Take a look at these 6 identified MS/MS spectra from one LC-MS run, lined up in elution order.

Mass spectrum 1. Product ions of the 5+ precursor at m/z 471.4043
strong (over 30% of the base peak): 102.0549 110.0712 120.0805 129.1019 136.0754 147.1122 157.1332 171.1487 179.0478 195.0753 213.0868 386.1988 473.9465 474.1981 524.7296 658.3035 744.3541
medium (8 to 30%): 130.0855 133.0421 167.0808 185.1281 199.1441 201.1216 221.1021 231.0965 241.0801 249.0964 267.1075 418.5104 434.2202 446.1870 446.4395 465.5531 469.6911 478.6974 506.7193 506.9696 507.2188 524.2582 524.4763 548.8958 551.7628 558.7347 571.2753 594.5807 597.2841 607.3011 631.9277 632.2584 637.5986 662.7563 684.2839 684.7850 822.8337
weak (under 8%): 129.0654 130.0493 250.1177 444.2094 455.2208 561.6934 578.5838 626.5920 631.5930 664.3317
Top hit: EEAIEHNYGGHDDDLSVRHC[Carbamidomethyl]
Certainty: confident
Next best: none close
Source protein: Ubiquitin carboxyl-terminal hydrolase 7 (USP7, Q93009)
Protein positions: 491-510
Fragment matches:
ion	m/z
a1	102.0549
imm. H	110.0712
imm. C(cam)	133.0421
imm. Y	136.0754
y1	179.0478
a2	231.0965
b2-H2O	241.0801
y6 2+	386.1988
y10 3+	418.5104
y14 3+	548.8958
y9 2+	558.7347
y4	571.2753
y15 3+	594.5807
y16 3+	637.5986
y5	658.3035
y12 2+	684.2839
y12 2+ 13C	684.7850
y14 2+	822.8337

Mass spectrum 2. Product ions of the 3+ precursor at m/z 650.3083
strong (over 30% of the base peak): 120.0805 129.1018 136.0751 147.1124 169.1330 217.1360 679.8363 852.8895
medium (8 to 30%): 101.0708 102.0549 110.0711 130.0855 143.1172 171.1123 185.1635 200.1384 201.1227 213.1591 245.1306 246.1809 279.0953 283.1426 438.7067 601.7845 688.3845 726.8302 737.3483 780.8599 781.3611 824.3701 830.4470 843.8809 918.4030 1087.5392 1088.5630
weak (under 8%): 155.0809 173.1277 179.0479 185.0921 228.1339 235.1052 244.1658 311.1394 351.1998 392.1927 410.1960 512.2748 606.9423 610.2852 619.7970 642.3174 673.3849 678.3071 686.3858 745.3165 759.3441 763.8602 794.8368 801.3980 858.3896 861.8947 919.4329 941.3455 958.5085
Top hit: IMGSSN[Deamidated]GVDQEHFSNVVK
Certainty: confident
Next best: none close
Source protein: Tropomodulin-3 (TMOD3, Q9NYL9)
Protein positions: 152-169
Fragment matches:
ion	m/z
imm. Q	101.0708
imm. E	102.0549
imm. H	110.0711
imm. F	120.0805
y1-H2O	129.1018
y1-NH3	130.0855
y1	147.1124
y3 2+	173.1277
a2	217.1360
int(FS)	235.1052
b2	245.1306
y2	246.1809
y10 2+	601.7845
y11-H2O 2+	642.3174
y12 2+	679.8363
y13 2+	737.3483
y14 2+	780.8599
y14 2+ 13C	781.3611
y15 2+	824.3701
y7	830.4470
y16-H2O 2+	843.8809
y16 2+	852.8895
y17 2+	918.4030
y9	1087.5392

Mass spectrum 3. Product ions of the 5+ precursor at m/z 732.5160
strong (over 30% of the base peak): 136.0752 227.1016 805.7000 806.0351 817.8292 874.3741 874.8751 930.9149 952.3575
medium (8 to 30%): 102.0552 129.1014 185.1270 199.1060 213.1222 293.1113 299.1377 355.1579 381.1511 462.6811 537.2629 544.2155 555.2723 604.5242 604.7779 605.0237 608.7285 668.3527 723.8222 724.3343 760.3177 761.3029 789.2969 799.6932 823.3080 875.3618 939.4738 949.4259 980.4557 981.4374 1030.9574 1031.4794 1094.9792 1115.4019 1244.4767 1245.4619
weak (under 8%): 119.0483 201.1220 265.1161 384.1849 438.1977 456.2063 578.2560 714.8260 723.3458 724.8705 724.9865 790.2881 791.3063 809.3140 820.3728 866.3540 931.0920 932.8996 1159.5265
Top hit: GC[Carbamidomethyl]YHN[Deamidated]GVYYEPEQTVLIDNC[Carbamidomethyl]RQQC[Carbamidomethyl]TC[Carbamidomethyl]HAGK
Certainty: fairly confident
Next best: none close
Source protein: IgGFc-binding protein (FCGBP, Q9Y6R7)
Protein positions: 1586-1615
Fragment matches:
ion	m/z
imm. E	102.0552
y1-H2O	129.1014
imm. Y	136.0752
int(PEQ)	355.1579
int(PEQT)	456.2063
int(PEQTV)	555.2723
y12 2+	760.3177
a7	761.3029
b7	789.2969
b13-NH3 2+	791.3063
y20 3+	805.7000
y20 3+ 13C	806.0351
y13-NH3 2+	809.3140
y13 2+	817.8292
y14 2+	874.3741
y14 2+ 13C	874.8751
y15 2+	930.9149
b8	952.3575
y16 2+	980.4557
y17 2+	1030.9574
y19 2+	1159.5265
b10	1244.4767

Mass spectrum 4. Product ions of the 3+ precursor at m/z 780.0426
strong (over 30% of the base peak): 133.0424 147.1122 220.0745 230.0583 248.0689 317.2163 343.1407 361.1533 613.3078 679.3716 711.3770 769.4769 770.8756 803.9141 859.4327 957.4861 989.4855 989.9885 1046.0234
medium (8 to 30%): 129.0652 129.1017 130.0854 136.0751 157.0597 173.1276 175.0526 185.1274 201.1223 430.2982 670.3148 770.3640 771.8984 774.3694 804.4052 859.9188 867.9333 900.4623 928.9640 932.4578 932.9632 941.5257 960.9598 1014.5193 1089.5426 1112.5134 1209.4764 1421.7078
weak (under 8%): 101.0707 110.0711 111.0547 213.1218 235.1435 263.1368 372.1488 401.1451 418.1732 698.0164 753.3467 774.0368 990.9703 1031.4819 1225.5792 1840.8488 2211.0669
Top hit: C[Carbamidomethyl]SLGGEQGQPVHM[Oxidation]GDPELLGIK
Certainty: confident
Next best: none close
Source protein: D-glutamate cyclase, mitochondrial (DGLUCY, Q7Z3D6)
Protein positions: 182-203
Fragment matches:
ion	m/z
imm. Q	101.0707
imm. H	110.0711
y1-H2O	129.1017
y1-NH3	130.0854
a1	133.0424
y1	147.1122
int(SL-CO)	173.1276
int(SL)	201.1223
a2	220.0745
b2-H2O	230.0583
b2	248.0689
y3	317.2163
b3-H2O	343.1407
b3	361.1533
int(GGEQ)	372.1488
b4	418.1732
y4	430.2982
y11 2+	613.3078
y13-CH4SO 2+	679.3716
y13 2+	711.3770
y7	769.4769
parent-H2O 3+	774.0368
parent-NH3 3+	774.3694
y15 2+	803.9141
y16-NH3 2+	859.4327
y16 2+	867.9333
y17-CH4SO 2+	900.4623
y17 2+	932.4578
y17 2+ 13C	932.9632
y9	941.5257
y19-CH4SO 2+	957.4861
y18 2+	960.9598
y19 2+	989.4855
y19 2+ 13C	989.9885
y20 2+	1046.0234
y21 2+	1089.5426

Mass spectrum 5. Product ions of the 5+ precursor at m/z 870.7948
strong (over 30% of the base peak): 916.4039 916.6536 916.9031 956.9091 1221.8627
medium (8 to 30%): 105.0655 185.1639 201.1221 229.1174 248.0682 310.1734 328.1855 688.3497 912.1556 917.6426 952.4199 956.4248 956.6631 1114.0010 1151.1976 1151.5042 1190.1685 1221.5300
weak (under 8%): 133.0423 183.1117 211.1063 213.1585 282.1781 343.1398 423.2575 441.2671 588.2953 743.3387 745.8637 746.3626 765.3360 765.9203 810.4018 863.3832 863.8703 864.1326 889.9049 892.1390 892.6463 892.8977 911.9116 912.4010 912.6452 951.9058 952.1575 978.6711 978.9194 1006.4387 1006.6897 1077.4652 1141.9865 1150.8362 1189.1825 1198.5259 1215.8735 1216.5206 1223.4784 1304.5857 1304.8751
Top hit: EVVLSC[Carbamidomethyl]PN[Deamidated]GGSLTHTYTHIESC[Carbamidomethyl]QC[Carbamidomethyl]QDTVC[Carbamidomethyl]GLPTGTSRRA
Certainty: fairly confident
Next best: none close
Source protein: Mucin-2 (MUC2, Q02817)
Protein positions: 5241-5279
Fragment matches:
ion	m/z
imm. C(cam)	133.0423
a2	201.1221
b2-H2O	211.1063
b2	229.1174
b3-H2O	310.1734
b3	328.1855
b4-H2O	423.2575
b4	441.2671
y11 2+	588.2953
y13 2+	688.3497
y14 2+	745.8637
y14 2+ 13C	746.3626
y16 2+	889.9049
y19 2+	1077.4652
y20 2+	1141.9865
y31 3+	1150.8362
y32 3+	1189.1825
y21 2+	1198.5259
y33 3+	1221.5300
y33 3+ 13C	1221.8627

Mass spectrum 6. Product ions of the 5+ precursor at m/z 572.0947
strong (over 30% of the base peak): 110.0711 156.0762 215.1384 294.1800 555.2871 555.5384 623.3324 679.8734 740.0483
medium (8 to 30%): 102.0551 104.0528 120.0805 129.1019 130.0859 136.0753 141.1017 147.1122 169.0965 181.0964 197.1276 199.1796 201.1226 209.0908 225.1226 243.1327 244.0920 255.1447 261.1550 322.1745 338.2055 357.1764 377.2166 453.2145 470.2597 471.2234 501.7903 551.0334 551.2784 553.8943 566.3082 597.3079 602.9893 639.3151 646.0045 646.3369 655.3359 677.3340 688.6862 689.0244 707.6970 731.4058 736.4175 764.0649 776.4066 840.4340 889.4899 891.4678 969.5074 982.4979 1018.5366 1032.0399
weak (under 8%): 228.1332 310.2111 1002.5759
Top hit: EPIMPAPGQEETVRIVALDRDFHVH
Certainty: fairly confident
Next best: none close
Source protein: Lipoma-preferred partner (LPP, Q93052)
Protein positions: 541-565
Fragment matches:
ion	m/z
a1	102.0551
imm. M	104.0528
imm. H	110.0711
imm. F	120.0805
y1	156.0762
b2-H2O	209.0908
y2	255.1447
b3-H2O	322.1745
b4-H2O	453.2145
b4	471.2234
y15 3+	602.9893
b6	639.3151
y16 3+	646.0045
y16 3+ 13C	646.3369
y17 3+	688.6862
y17 3+ 13C	689.0244
y18 3+	707.6970
y19 3+	740.0483
Likely interfering peptide: ELIINEILVMRENK (3+, m/z 571.99): y1 147.1122, b2 243.1327, y2 261.1550, y5 677.3340, y6 776.4066, y7 889.4899, y8 1002.5759

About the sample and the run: Source organism: Homo sapiens. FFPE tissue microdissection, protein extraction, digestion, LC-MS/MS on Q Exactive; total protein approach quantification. Recorded for this sample: material: colorectal tissue, microdissected cells (FFPE); clinical group: normal mucosa. Dissociation method: HCD.